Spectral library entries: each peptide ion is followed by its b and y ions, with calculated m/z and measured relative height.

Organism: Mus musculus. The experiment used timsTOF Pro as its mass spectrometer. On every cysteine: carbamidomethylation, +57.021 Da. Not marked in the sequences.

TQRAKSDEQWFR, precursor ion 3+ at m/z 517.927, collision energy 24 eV
318.666  795 [y(4) 2+];
322.187  703 [y(2)];
386.215  802 [b(3)];
394.206  500 [b(7) 2+];
457.252  485 [b(4)];
458.728  471 [b(8) 2+];
508.267  633 [y(3)];
522.757  401 [b(9) 2+];
583.783  563 [y(9) 2+];
585.347  232 [b(5)];
615.797  380 [b(10) 2+];
636.325  302 [y(4)];
672.379  443 [b(6)];
689.331  492 [b(11) 2+];
725.863  436 [y(11) 2+];
765.368  999 [y(5)];
787.406  302 [b(7)];
880.395  633 [y(6)];
916.448  253 [b(8)];
967.427  274 [y(7)]

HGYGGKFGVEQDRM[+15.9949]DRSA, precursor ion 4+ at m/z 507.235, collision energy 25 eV
333.188  315 [y(3)];
358.151  255 [b(3)];
374.182  440 [b(7) 2+];
415.172  136 [b(4)];
448.215  396 [y(4)];
452.227  364 [b(9) 2+];
472.194  548 [b(5)];
497.722  304 [y(8) 2+];
562.243  597 [y(9) 2+];
595.250  348 [y(5)];
600.289  266 [b(6)];
611.778  223 [y(10) 2+];
638.291  407 [b(12) 2+];
640.288  999 [y(11) 2+];
713.823  602 [y(12) 2+];
804.379  125 [b(8)];
806.381  185 [y(14) 2+];
834.892  472 [y(15) 2+]

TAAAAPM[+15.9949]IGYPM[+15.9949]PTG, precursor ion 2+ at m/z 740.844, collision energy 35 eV
315.166  627 [b(4)];
386.203  999 [b(5)];
421.175  790 [y(4)];
483.256  674 [b(6)];
518.228  976 [y(5)];
630.292  732 [b(7)];
681.291  616 [y(6)];
738.313  569 [y(7)];
743.376  441 [b(8)];
800.397  395 [b(9)];
851.397  116 [y(8)];
963.460  581 [b(10)];
1095.485  360 [y(10)]

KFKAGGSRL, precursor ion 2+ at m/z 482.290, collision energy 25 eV
404.266  277 [b(3)];
432.257  95 [y(4)];
475.303  103 [b(4)];
489.278  355 [y(5)];
532.324  107 [b(5)];
560.315  574 [y(6)];
688.410  999 [y(7)];
835.478  281 [y(8)]

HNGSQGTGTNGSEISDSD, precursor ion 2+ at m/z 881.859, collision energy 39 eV
336.104  999 [y(3)];
423.136  933 [y(4)];
524.221  710 [b(5)];
536.220  237 [y(5)];
581.243  736 [b(6)];
665.262  631 [y(6)];
809.316  500 [y(8)];
840.359  237 [b(9)];
923.359  592 [y(9)];
954.402  263 [b(10)];
1011.424  710 [b(11)];
1098.456  749 [b(12)]

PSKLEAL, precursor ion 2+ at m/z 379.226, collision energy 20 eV
313.187  525 [b(3)];
426.271  769 [b(4)];
445.266  467 [y(4)];
555.314  539 [b(5)];
573.361  417 [y(5)];
626.351  999 [b(6)];
660.393  992 [y(6)]

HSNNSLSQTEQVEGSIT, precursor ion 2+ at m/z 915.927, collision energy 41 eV
320.182  500 [y(3)];
453.184  670 [b(4)];
506.246  545 [y(5)];
540.216  999 [b(5)];
605.314  420 [y(6)];
653.300  942 [b(6)];
733.373  204 [y(7)];
740.332  579 [b(7)];
868.391  340 [b(8)];
963.463  261 [y(9)];
969.438  227 [b(9)];
1098.481  624 [b(10)]